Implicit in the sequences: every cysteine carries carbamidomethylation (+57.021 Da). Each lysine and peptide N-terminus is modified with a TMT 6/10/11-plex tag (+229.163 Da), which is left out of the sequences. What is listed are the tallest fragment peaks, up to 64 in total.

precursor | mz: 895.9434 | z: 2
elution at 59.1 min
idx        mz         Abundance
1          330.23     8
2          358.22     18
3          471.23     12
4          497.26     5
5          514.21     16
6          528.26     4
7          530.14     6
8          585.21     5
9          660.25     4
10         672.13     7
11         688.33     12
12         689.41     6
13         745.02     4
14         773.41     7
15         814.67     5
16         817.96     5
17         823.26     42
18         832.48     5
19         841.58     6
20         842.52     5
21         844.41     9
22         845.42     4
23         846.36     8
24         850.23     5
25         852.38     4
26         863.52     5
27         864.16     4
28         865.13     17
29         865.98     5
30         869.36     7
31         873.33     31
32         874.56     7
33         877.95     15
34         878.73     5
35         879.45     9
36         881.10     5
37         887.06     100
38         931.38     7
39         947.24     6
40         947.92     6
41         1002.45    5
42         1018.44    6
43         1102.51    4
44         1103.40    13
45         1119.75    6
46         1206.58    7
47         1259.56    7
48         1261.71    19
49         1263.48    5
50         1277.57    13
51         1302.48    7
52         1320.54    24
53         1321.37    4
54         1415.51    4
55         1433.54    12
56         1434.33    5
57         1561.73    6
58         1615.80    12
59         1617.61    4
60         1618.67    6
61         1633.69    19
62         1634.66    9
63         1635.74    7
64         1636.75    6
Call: QLGCGW(ox)ATSAPGNAR
Estimated probability: 0.90
Elemental formula: C72[13C]4H120N23[15N]O24S; Calculated mass: 1789.8733 Da; Mass error: -0.6 ppm; Organism: Homo sapiens
Ions assigned: a1 (330.23), b1 (358.22), b2 (471.23), y5-NH3 (497.26), y5 (514.21), b3 (528.26), y6 (585.21), a4 (660.25), b4 (688.33), b4 isotope (689.41), y8 (773.41), y9 (844.41), y9 isotope (845.42), prec-H2O++ (887.06), b7 (1018.44), b8-NH3 (1102.51), y11 (1103.40), b9 (1206.58), b10-H2O (1259.56), y12 (1263.48), b10 (1277.57), y13-H2O (1302.48), y13 (1320.54), y13 isotope (1321.37), y14-H2O (1415.51), y14 (1433.54)

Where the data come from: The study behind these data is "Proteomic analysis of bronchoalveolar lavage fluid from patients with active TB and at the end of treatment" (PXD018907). Source organism: Homo sapiens. Experimental condition: material: bronchoalveolar lavage fluid supernatant; mixed groups: active TB pretreatment and end of treatment in one TMT set; extract: albumin and IgG depleted, C18 StageTip fractionated peptides; fraction: fraction 6. The enzyme used for digestion was trypsin. Instrument: Orbitrap Fusion Lumos (fragmentation by CID). Fragment masses are of low resolution, good to about 0.5 m/z.